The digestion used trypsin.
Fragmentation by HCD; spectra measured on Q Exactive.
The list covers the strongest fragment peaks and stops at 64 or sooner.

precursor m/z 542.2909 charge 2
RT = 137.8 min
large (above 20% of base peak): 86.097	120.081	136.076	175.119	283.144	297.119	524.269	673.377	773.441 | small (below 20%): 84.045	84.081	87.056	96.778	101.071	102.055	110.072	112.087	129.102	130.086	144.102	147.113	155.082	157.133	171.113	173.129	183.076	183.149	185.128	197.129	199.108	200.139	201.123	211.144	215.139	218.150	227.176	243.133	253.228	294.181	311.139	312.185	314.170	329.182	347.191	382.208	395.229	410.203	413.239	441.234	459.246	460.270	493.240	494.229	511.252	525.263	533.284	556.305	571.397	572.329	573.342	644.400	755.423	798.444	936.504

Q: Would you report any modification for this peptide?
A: No modifications to list.

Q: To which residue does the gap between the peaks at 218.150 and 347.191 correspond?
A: The interval measures 129.041 and matches glutamate (E), residue mass 129.043.

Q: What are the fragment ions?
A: L/I immonium at 86.097; F immonium at 120.081; a(2)+ at 283.144; Y immonium at 136.076; y(7)+ at 773.441; y(1)-H2O+ at 129.102; y(6)+ at 644.400; b(2)+ at 311.139; y(1)+ at 147.113; K-NH3 immonium at 84.081; y(2)+ at 218.150; y(1)-NH3+ at 130.086; y(8)+ at 936.504; E immonium at 102.055; int LE-CO at 215.139; E-H2O immonium at 84.045; int EAL at 314.170; int AL-CO at 157.133; y(2)-NH3+ at 201.123; parent-H2O++ at 533.284; int AL at 185.128; y(3)+ at 347.191; y(2)-H2O+ at 200.139; y(3)-H2O+ at 329.182; int LE at 243.133; y(7)-H2O+ at 755.423; int LL at 227.176

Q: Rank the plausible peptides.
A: FYEALLEAK [99%]